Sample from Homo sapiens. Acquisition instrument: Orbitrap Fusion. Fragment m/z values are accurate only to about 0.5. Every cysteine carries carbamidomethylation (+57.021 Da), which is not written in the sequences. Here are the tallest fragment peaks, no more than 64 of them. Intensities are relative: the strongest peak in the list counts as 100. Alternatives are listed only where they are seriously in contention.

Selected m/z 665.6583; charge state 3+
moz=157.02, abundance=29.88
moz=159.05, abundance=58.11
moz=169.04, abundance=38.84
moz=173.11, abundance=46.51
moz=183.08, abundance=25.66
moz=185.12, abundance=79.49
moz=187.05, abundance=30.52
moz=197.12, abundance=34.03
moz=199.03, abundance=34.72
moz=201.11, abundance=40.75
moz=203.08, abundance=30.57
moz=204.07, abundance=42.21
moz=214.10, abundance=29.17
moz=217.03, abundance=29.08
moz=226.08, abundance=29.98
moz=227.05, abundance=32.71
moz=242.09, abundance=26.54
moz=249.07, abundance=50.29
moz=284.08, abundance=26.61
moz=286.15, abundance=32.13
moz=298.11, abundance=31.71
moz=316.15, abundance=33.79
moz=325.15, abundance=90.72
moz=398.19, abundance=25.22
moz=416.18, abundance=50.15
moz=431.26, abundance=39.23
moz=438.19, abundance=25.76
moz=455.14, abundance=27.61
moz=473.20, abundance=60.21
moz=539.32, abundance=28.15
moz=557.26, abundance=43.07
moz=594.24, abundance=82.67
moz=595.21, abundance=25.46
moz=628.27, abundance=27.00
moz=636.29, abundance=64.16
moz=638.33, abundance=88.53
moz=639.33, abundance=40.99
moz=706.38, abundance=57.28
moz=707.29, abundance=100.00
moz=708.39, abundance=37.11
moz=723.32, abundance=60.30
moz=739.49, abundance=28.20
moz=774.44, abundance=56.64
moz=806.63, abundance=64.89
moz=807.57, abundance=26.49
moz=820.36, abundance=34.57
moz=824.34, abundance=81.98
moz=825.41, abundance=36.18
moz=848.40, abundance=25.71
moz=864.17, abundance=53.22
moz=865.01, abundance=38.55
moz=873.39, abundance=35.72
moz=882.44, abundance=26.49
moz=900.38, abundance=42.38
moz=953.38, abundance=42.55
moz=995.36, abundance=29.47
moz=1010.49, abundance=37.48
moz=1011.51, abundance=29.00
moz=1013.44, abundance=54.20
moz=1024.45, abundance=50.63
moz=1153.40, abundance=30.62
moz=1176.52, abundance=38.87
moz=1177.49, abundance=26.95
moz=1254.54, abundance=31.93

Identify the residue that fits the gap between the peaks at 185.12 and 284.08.
The separation is 98.96, consistent with valine (V) at residue mass 99.07.

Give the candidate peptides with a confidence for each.
SSEPVQLTEAETEYFVR(+10) - confident

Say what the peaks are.
157.02: b2-H2O, 185.12: y1, 284.08: y2, 431.26: y3, 594.24: y4, 595.21: y4 isotope, 628.27: b6, 723.32: y5, 739.49: y12-H2O++, 824.34: y6, 825.41: y6 isotope, 953.38: y7, 1024.45: y8, 1153.40: y9, 1254.54: y10

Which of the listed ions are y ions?
y1, y2, y3, y4, y5, y6, y7, y8, y9 and y10.